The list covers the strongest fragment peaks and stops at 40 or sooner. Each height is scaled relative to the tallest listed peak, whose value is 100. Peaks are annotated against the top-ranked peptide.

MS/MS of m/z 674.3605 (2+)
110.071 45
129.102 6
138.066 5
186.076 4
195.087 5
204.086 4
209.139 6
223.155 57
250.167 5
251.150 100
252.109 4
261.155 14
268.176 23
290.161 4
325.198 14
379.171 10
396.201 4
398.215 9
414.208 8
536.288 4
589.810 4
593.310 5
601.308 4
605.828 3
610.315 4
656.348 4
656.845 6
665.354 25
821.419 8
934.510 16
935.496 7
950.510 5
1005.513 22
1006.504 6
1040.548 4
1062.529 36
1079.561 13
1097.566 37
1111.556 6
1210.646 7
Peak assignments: 110.071 Imm-H | 129.102 y1-H2O | 223.155 a2 | 251.150 b2 | 261.155 y2 | 290.161 b3-H2O | 414.208 y3 | 601.308 b11++ | 605.828 y11++ | 665.354 precursor-H2O++ | 821.419 b8 | 934.510 b9 | 1040.548 y9 | 1079.561 y10-H2O | 1097.566 y10 | 1210.646 y11
Putative peptide: HLGGSQQLLH[+15.9949]NK
Match confidence: medium
Next best: none

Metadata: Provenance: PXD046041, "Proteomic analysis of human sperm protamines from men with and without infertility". The sample derives from Homo sapiens. Sample conditions: material: sperm; extract: acid-extracted protamines, gel bands of protamine 1 and 2. Protease: trypsin. The data come from Orbitrap Fusion Lumos.